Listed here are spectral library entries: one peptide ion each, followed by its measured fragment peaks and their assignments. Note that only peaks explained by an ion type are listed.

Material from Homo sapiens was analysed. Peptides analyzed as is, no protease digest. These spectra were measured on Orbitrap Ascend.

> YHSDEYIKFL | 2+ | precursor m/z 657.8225
> 110.071	14% "immonium H"
> 120.081	49% "immonium F"
> 136.076	17% "immonium Y"
> 273.135	21% "a2"
> 279.170	40% "y2"
> 301.130	85% "b2"
> 407.265	28% "y3"
> 495.172	15% "internal SDEY"
> 632.230	14% "b5"
> 767.301	9% "a6"
> 777.289	10% "b6-H2O"
> 795.295	54% "b6"
> 880.383	10% "a7"
> 890.367	23% "b7-H2O"
> 908.380	100% "b7"
> 1014.518	41% "y8"
> 1036.477	14% "b8"
> 1151.573	32% "y9"
> 1183.544	29% "b9"
> 1314.642	74% "precursor"
Est. probability: 0.99

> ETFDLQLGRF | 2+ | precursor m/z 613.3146
> 120.081	56% "immonium F"
> 166.087	7% "y1"
> 203.103	11% "a2"
> 213.087	48% "b2-H2O"
> 379.210	43% "y3"
> 475.183	67% "b4-H2O"
> 492.293	77% "y4"
> 588.268	11% "b5-H2O"
> 603.325	17% "y5-NH3"
> 620.352	100% "y5"
> 733.435	79% "y6"
> 848.464	95% "y7"
> 995.533	82% "y8"
Est. probability: 0.99